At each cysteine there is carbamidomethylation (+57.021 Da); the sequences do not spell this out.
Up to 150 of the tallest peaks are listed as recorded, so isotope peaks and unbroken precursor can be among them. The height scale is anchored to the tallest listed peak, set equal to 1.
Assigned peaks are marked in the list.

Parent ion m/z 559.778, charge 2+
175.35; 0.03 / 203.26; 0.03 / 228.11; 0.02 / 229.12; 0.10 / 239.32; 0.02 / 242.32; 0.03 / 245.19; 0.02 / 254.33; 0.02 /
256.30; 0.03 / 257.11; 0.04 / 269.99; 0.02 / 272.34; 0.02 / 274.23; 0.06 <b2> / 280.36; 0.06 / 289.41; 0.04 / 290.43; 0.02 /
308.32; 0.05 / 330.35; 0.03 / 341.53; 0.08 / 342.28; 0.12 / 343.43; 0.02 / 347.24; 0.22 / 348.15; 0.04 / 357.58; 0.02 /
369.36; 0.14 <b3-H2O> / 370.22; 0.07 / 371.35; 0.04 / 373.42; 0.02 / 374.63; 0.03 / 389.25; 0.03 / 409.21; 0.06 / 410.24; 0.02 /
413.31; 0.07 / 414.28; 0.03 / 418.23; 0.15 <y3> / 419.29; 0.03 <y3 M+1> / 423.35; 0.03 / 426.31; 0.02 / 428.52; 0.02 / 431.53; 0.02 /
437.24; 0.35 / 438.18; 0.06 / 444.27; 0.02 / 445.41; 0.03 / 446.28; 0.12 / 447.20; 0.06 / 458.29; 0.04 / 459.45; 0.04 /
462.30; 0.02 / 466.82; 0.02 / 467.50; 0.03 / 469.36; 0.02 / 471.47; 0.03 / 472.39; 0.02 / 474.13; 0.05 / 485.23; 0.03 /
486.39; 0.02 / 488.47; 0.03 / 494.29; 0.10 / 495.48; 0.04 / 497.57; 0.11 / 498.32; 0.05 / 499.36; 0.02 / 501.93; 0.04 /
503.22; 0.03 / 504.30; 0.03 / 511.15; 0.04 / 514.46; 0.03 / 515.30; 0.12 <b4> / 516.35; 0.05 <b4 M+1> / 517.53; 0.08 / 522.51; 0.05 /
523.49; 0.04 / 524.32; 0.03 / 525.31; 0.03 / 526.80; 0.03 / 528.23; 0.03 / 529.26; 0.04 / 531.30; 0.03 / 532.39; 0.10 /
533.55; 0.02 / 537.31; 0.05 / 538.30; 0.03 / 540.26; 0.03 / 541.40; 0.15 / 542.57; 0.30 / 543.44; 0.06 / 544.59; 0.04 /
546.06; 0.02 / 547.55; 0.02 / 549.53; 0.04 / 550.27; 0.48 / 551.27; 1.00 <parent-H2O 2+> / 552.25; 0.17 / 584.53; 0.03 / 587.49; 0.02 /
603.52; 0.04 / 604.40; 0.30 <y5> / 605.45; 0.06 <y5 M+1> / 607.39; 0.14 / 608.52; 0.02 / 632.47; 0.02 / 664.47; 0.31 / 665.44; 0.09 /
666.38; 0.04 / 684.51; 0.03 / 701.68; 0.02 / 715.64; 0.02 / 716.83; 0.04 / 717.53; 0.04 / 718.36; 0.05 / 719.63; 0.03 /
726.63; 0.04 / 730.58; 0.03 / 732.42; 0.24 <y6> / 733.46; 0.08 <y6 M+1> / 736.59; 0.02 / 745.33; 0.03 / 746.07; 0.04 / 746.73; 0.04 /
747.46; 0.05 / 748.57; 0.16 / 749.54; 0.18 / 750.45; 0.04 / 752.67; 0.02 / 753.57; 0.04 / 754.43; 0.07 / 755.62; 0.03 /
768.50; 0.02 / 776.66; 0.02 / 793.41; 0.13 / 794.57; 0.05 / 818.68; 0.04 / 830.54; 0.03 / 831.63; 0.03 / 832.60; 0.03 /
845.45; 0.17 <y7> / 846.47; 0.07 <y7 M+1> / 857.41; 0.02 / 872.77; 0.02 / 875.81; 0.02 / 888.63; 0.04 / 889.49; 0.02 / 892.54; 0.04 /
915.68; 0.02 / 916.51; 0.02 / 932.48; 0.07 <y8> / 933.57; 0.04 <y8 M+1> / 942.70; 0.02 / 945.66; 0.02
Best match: WSIQSVENR
Estimated probability: 90%
Alternative assignments: n/a
PTMs: none
Calculated mass: 1117.5516 Da
Matched intensity: 26%
Cleavages seen: 5 of 8
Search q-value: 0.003
Protein match: Peptidase, M14 family (MXAN_0964, Q1DDP8)
Location: 445-453
Neutral mass: 1117.541 Da
Residues the ladder does not order: S5-V6, E7-R9

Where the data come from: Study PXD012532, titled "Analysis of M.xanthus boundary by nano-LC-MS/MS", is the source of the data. Species: Myxococcus xanthus DK 1622. The sample: strain: DK1622; material: colony cells from interaction zone; medium: CTT agar (1.5%); pairing: wild type with wild type (non-boundary); genotype: wild type. Proteins were proteolysed with trypsin. Instrument and fragmentation method: LTQ Orbitrap Velos, CID. MS2 resolution: low (0.5 m/z tolerance).